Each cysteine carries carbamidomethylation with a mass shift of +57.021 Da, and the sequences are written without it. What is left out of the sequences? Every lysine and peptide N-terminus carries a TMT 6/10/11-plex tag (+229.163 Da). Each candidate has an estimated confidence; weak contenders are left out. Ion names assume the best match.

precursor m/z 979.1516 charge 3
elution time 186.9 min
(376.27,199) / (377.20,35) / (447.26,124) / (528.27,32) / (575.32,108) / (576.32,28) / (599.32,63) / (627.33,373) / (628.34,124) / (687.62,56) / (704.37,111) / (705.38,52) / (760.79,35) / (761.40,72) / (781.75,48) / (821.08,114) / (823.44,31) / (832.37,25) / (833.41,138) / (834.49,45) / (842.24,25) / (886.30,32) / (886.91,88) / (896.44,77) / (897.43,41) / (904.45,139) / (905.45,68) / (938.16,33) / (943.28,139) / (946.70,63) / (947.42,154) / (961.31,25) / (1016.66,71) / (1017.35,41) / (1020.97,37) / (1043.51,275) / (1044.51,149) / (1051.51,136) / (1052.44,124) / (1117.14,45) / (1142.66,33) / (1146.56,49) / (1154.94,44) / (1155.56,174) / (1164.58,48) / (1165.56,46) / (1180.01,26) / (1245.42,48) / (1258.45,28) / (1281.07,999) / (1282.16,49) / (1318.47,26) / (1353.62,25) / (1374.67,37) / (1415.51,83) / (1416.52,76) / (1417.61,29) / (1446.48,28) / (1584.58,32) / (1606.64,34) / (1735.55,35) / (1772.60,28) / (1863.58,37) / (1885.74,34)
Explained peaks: 376.27 -> y1 | 377.20 -> y1 isotope | 447.26 -> y2 | 528.27 -> b3 | 575.32 -> y3 | 576.32 -> y3 isotope | 599.32 -> a4 | 627.33 -> b4 | 628.34 -> b4 isotope | 704.37 -> y4 | 705.38 -> y4 isotope | 760.79 -> y12++ | 821.08 -> b14++ | 833.41 -> y5 | 834.49 -> y5 isotope | 896.44 -> b7 | 897.43 -> b7 isotope | 904.45 -> y6 | 905.45 -> y6 isotope | 943.28 -> b16++ | 947.42 -> y15++ | 1016.66 -> b17++ | 1020.97 -> y16++ | 1043.51 -> b8 | 1044.51 -> b8 isotope | 1051.51 -> y7 | 1154.94 -> y19++ | 1164.58 -> y8 | 1281.07 -> b22++ | 1415.51 -> b11 | 1416.52 -> b11 isotope
Leading candidate: SPNVPGDFPDCPAGMLFAEEQAK - 0.99
Modified residues: only the fixed ones | Molecular formula: C124[13C]8H201N29[15N]2O40S2 | Monoisotopic mass: 2934.4298 Da | From protein: Ribonucleases P/MRP protein subunit POP1 (POP1, Q99575) | Position in protein: 656-678

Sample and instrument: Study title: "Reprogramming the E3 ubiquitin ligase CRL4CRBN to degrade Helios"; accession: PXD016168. The material is from Homo sapiens. Sample details: run type: fraction series; strain: Jurkat; material: cells; health: T-cell acute lymphoblastic leukemia cell line; time: 4 hours; tmt channels: vehicle (DMSO) x3, ALV1 1 µM, ALV2 1 µM; fraction: 4. Proteins were proteolysed with trypsin. Acquisition: CID on Orbitrap Fusion Lumos. Fragment masses are of low resolution, good to about 0.5 m/z.